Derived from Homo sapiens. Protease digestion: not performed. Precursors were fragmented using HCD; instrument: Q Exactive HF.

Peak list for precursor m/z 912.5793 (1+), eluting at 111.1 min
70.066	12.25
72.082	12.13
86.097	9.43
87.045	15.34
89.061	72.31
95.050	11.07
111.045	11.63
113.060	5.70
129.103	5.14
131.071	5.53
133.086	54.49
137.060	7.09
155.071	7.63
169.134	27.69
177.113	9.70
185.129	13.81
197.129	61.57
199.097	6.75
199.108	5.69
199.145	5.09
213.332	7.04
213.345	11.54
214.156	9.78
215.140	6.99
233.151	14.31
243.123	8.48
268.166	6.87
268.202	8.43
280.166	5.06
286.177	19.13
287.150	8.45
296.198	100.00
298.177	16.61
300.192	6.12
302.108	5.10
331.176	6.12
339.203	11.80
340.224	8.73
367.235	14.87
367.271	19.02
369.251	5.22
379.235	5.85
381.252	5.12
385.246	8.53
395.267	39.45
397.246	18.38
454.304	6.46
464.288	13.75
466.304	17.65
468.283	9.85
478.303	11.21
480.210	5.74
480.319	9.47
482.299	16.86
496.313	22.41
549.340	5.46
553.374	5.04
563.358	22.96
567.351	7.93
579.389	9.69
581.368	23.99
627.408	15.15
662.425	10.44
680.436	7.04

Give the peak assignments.
233.151 y2 | 627.408 y6 | 185.129 b2 | 286.177 b3 | 482.299 b5 | 581.368 b6 | 680.436 b7 | 215.140 y2-18 | 464.288 b5-18 | 563.358 b6-18 | 662.425 b7-18 | 454.304 a5 | 553.374 a6 | 70.066 immonium P | 72.082 immonium V | 86.097 immonium L/I

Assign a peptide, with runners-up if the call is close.
ALTPVVVTL 99%

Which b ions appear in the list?
b2, b3, b5, b6 and b7.